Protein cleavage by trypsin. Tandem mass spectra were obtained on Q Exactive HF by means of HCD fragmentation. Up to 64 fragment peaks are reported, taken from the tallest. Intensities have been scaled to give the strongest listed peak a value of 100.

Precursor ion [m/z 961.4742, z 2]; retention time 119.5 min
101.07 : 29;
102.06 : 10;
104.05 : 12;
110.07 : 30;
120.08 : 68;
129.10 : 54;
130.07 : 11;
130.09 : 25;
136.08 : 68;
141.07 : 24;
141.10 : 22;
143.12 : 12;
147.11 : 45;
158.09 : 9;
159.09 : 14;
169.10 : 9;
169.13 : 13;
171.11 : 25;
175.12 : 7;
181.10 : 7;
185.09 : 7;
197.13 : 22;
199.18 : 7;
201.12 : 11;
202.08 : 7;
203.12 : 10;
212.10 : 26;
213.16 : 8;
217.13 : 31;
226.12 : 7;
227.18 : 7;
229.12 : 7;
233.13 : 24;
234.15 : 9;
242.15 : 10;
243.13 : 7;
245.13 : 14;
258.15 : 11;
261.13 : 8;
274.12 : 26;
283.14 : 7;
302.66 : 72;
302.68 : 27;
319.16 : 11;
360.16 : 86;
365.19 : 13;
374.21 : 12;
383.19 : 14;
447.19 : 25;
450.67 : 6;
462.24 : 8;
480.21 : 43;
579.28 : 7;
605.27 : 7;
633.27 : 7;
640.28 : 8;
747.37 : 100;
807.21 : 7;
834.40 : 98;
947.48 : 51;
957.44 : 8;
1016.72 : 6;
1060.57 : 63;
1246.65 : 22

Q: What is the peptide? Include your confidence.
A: GTAPFDSWLLSPAVDMSK
Match probability: 99%

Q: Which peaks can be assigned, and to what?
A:
- imm(M), 104.05
- imm(F), 120.08
- y1-H2O, 129.10
- y1-NH3, 130.09
- b2-H2O, 141.07
- internal AP-CO, 141.10
- internal AV-CO, 143.12
- y1, 147.11
- imm(W), 159.09
- internal AP, 169.10
- internal AV, 171.11
- internal SP, 185.09
- internal LL-CO, 199.18
- internal LS, 201.12
- b3-H2O, 212.10
- internal PF-CO, 217.13
- internal LL, 227.18
- y2, 234.15
- internal PF, 245.13
- internal SW, 274.12
- internal PFD, 360.16
- y3, 365.19
- internal PAVD, 383.19
- internal PFDS, 447.19
- y4, 480.21
- y5, 579.28
- internal PFDSW, 633.27
- y7, 747.37
- y8, 834.40
- y9, 947.48
- b9-H2O, 957.44
- y10, 1060.57
- y11, 1246.65